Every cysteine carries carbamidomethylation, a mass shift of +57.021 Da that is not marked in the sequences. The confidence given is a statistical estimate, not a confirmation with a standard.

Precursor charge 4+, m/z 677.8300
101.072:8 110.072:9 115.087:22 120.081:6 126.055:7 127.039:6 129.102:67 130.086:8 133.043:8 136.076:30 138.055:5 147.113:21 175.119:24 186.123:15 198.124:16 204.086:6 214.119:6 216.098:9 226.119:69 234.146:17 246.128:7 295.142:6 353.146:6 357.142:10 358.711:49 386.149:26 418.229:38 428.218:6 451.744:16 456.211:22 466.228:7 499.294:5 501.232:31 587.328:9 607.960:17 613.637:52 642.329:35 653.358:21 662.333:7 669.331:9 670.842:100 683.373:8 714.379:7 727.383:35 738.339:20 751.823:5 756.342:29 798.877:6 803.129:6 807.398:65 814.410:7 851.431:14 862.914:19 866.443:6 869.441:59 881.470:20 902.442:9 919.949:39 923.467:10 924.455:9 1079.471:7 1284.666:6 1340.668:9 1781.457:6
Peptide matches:
1. ADAKDPASLPQCLGPGCVRPAQPSSK via the M+1 peak (fairly confident)
Elemental formula: C113H187N35O38S2 | Species: Homo sapiens
Annotation: 101.072 immonium Q | 129.102 y1-18 | 130.086 y1-17 | 133.043 immonium C(cam) | 147.113 y1 | 198.124 int. PQ-28 | 226.119 int. PQ | 234.146 y2 | 386.149 int. PQC | 418.229 y4 | 501.232 b5 | 613.637 y17^3 | 642.329 y12^2 | 662.333 y13-17^2 | 669.331 b7 | 670.842 y13^2 | 714.379 y7 | 727.383 y14^2 | 738.339 b8-18 | 756.342 b8 | 798.877 y15-17^2 | 807.398 y15^2 | 851.431 b9-18 | 862.914 y16-17^2 | 869.441 b9 | 919.949 y17^2 | 1340.668 y13

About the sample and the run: Source organism: Homo sapiens. Sample conditions: material: peripheral blood mononuclear cells; treatment: inflammatory stimulation plus dexamethasone; extract: nuclear proteins; method: Q Exactive LC-MS/MS. The peptides come from proteins digested with trypsin. Dissociation method: HCD.